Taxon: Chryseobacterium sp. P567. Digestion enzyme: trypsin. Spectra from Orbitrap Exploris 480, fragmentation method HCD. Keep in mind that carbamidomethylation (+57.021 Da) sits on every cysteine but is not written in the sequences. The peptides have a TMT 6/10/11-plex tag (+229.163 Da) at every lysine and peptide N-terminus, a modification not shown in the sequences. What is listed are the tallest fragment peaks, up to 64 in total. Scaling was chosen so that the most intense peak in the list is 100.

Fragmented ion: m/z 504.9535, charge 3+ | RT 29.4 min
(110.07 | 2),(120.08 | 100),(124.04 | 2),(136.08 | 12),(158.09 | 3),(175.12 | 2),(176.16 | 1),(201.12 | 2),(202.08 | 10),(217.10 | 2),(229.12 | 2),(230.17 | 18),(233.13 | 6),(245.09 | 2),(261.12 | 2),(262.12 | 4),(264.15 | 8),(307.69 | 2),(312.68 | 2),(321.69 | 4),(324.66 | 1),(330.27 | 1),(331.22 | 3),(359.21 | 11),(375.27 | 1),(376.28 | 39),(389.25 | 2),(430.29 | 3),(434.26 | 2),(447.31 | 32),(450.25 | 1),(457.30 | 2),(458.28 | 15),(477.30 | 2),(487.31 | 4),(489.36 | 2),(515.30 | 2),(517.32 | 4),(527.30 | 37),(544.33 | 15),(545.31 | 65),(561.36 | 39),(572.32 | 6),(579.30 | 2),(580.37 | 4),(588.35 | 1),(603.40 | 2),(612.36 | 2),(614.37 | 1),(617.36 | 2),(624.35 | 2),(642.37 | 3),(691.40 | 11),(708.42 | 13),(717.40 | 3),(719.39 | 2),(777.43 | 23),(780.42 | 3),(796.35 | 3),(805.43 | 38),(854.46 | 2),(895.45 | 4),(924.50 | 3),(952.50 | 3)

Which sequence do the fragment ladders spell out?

Given a precursor m/z of 504.9535 and a charge of 3+, the neutral mass equals 1511.839 Da.

y ladder (C-terminus first), start = water + proton (19.018):
y1 376.28: +357.26 = K(+229.16)
y2 447.31: +71.03 = A
y3 561.36: +114.05 = N
y4 708.42: +147.06 = F
From: last y ion; to: whole peptide (MH+); difference: 804.43 = a stretch of undetermined residues

b series, N-terminal end first, starting from the mass of a proton (1.007):
b1 359.21: +358.20 = E with the terminal +229.16
b2 458.28: +99.07 = V
b3 545.31: +87.03 = S
b4 642.37: +97.06 = P
b5 805.43: +163.06 = Y
b6 952.50: +147.07 = F
Final b -> MH+ less water: 542.34 = a stretch of undetermined residues

Match: EVSPYFNAK, calculated mass 1511.839 Da.

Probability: 0.99
Assigned peaks: [(376.28, "y1"), (447.31, "y2"), (561.36, "y3"), (708.42, "y4"), (359.21, "b1"), (458.28, "b2"), (545.31, "b3"), (642.37, "b4"), (805.43, "b5"), (952.50, "b6"), (544.33, "y3-NH3"), (691.40, "y4-NH3"), (854.46, "y5-NH3"), (527.30, "b3-H2O"), (624.35, "b4-H2O"), (331.22, "a1"), (430.29, "a2"), (517.32, "a3"), (614.37, "a4"), (777.43, "a5"), (924.50, "a6"), (233.13, "int(PY-CO)"), (261.12, "int(PY)"), (262.12, "int(FN)"), (120.08, "imm(F)"), (136.08, "imm(Y)"), (230.17, "whole tag")]